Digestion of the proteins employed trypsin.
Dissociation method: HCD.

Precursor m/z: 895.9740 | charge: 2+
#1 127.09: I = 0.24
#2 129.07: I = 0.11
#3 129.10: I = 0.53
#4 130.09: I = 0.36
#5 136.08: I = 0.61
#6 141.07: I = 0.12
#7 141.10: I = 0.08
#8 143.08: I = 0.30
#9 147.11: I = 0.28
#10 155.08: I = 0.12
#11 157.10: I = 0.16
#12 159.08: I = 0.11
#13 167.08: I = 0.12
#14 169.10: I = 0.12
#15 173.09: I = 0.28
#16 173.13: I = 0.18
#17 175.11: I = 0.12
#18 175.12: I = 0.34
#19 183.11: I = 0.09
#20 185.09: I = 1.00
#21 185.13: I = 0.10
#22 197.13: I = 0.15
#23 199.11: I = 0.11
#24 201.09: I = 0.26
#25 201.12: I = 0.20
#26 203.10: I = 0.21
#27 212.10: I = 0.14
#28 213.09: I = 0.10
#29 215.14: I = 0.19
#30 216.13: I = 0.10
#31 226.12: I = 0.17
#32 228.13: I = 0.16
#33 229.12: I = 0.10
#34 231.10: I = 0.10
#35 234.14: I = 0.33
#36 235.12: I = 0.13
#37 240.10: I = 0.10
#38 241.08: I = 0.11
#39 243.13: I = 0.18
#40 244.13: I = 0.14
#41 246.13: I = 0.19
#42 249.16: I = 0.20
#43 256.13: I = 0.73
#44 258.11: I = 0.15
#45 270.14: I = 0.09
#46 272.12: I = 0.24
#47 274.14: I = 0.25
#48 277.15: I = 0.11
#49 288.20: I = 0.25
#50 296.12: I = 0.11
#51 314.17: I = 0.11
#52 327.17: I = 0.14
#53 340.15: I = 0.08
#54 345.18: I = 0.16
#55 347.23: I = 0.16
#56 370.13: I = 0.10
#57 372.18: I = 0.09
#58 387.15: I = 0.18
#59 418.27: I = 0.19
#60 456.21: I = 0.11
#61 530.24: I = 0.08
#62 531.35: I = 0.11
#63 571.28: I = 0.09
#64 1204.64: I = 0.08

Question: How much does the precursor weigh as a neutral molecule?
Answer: Mass (neutral) 1789.933 Da, computed as (m/z − 1.00728) × 2.

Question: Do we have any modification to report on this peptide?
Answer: No, there is none to report.

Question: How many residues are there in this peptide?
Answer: Length: 17 residues.

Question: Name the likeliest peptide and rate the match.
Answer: TTAAELSTIQDELALSK
Confidence in the match: good
Could also be: none

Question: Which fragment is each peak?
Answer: 147.11 -> y1; 234.14 -> y2; 347.23 -> y3; 418.27 -> y4; 531.35 -> y5; 1204.64 -> y11; 203.10 -> b2; 274.14 -> b3; 345.18 -> b4; 129.10 -> y1-H2O; 130.09 -> y1-NH3; 216.13 -> y2-H2O; 185.09 -> b2-H2O; 256.13 -> b3-H2O; 327.17 -> b4-H2O; 456.21 -> b5-H2O; 175.11 -> a2; 226.12 -> int. TAA-H2O; 244.13 -> int. TAA; 272.12 -> int. AAE; 314.17 -> int. AEL

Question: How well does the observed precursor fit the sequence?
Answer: The expected m/z is 895.9727, making the error +1.4 ppm.

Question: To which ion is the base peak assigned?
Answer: At m/z 185.09 the ion is b2-H2O, which denotes the first 2 residues (TT), charge 1+ after loss of water.